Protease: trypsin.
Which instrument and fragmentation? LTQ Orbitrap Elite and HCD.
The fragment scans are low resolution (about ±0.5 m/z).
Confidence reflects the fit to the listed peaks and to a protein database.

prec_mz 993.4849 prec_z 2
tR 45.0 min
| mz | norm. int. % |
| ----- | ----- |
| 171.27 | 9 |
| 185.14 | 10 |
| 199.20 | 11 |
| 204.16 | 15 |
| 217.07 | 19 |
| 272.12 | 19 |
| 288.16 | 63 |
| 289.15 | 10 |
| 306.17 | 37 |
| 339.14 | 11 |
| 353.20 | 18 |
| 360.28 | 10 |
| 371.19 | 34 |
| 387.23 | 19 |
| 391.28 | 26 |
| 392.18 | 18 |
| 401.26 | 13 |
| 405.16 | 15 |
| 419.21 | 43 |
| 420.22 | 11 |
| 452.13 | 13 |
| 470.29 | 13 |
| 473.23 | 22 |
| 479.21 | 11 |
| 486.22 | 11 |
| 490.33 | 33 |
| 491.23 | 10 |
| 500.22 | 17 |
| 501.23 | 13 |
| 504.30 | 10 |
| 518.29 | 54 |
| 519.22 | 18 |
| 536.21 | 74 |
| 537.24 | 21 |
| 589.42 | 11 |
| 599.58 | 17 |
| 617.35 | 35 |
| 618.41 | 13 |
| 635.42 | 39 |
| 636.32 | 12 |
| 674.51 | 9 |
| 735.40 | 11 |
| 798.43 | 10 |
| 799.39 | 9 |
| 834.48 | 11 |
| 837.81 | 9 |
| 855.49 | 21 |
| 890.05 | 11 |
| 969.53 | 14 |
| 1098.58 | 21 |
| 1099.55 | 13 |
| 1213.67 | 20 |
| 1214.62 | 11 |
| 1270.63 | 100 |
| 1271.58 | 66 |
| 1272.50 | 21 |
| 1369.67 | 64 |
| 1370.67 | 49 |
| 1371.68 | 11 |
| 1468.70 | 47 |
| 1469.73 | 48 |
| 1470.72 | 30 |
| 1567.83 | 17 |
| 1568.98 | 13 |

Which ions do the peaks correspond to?
y2 +GK 204.16 | y5 +SGM 479.21 | y6 +G 536.21 | y7 +V 635.42 | y8 +Y 798.43 | y9 +G 855.49 | y10 +N 969.53 | y11 +E 1098.58 | y12 +D 1213.67 | y13 +G 1270.63 | y14 +V 1369.67 | y15 +V 1468.70 | y16 +V 1567.83 | b3 +FSA 306.17 | b4 +L 419.21 | b5 +V 518.29 | b6 +V 617.35 | b2-H2O 217.07 | b3-H2O 288.16 | b4-H2O 401.26 | a4 391.28 | a5 490.33 | a6 589.42 | b4 13C 420.22 | y6 13C 537.24 | b6 13C 618.41 | y7 13C 636.32 | y11 13C 1099.55 | y12 13C 1214.62 | y13 13C 1271.58 | y14 13C 1370.67 | y15 13C 1469.73 | y16 13C 1568.98

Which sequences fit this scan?
FSALVVVGDENGYVGSGMGK (99%)